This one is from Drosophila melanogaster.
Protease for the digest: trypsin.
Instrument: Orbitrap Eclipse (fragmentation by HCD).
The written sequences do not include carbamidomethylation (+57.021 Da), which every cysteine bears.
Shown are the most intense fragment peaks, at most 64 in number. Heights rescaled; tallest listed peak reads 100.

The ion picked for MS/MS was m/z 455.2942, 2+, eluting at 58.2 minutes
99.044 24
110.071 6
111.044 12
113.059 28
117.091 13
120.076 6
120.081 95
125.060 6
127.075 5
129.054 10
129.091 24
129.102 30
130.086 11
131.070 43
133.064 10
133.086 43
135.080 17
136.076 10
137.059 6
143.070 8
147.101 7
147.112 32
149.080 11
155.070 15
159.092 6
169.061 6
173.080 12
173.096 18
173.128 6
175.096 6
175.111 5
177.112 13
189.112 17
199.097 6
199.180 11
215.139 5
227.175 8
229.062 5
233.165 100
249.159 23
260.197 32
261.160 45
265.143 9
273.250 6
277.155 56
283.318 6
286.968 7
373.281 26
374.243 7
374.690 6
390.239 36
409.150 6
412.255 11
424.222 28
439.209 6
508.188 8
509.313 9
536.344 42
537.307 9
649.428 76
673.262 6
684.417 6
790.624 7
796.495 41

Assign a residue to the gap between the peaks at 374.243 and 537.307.
The gap comes to 163.064. The residue that fits is tyrosine (Y), residue mass 163.063.

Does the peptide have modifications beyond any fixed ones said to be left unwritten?
No, nothing to report.

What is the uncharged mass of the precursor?
908.574 Da, calculated as (m/z − 1.00728) × 2.

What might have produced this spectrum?
1) LFIYLLK, probability 98%

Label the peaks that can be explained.
233.165 = a2 | 120.081 = imm. F | 649.428 = y5 | 277.155 = IY internal | 261.160 = b2 | 536.344 = y4 | 796.495 = y6 | 390.239 = y6-NH3++ | 260.197 = y2 | 147.112 = y1 | 129.102 = y1-H2O | 424.222 = FIY internal | 373.281 = y3 | 249.159 = IY-CO internal | 130.086 = y1-NH3 | 199.180 = LL-CO internal | 136.076 = imm. Y | 537.307 = b4 | 509.313 = a4 | 227.175 = LL internal | 374.243 = b3

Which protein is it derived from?
Transcription-associated protein 1 (Nipped-A, Q8I8U7), residues 1528 to 1534 (shared; other genes: 1).

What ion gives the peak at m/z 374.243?
The peak at m/z 374.243 is b3: the first 3 residues (LFI), charge 1+.

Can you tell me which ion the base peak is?
The signal at m/z 233.165 corresponds to a2, namely the first 2 residues (LF), charge 1+, minus CO.